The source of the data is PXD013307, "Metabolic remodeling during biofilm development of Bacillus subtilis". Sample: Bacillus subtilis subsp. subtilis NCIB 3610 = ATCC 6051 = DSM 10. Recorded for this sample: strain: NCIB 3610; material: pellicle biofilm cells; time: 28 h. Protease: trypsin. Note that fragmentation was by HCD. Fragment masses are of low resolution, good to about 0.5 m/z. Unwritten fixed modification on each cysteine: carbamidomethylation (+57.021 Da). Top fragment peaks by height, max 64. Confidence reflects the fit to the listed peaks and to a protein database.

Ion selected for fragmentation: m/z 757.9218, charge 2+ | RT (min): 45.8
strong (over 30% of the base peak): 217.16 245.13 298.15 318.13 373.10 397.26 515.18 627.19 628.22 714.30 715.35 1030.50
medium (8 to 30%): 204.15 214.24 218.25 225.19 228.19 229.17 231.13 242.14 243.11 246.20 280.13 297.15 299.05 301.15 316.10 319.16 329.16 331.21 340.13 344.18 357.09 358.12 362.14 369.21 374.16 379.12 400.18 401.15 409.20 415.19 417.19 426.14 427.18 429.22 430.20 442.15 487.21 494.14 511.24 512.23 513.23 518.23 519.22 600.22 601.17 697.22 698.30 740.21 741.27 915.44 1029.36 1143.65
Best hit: MIQIDSIPVTVNGK
Conf.: 0.90
Chemical formula: C66H115N17O21S
Precursor mass error: +7.7 ppm
Bond coverage: 9 of 13
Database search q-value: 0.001
Protein's organism: Bacillus subtilis
Neutral mass: 1513.829 Da
Residues whose order the peaks leave open: M1-I2, S6-I7, P8-V9, G13-K14
Fragment annotation: 204.15 -> y(2), 217.16 -> a(2), 245.13 -> b(2), 301.15 -> y(3)-NH3, 318.13 -> y(3), 373.10 -> b(3), 400.18 -> y(4)-NH3, 417.19 -> y(4), 515.18 -> y(10) 2+, 518.23 -> y(5), 601.17 -> b(5), 714.30 -> y(7), 1029.36 -> y(10)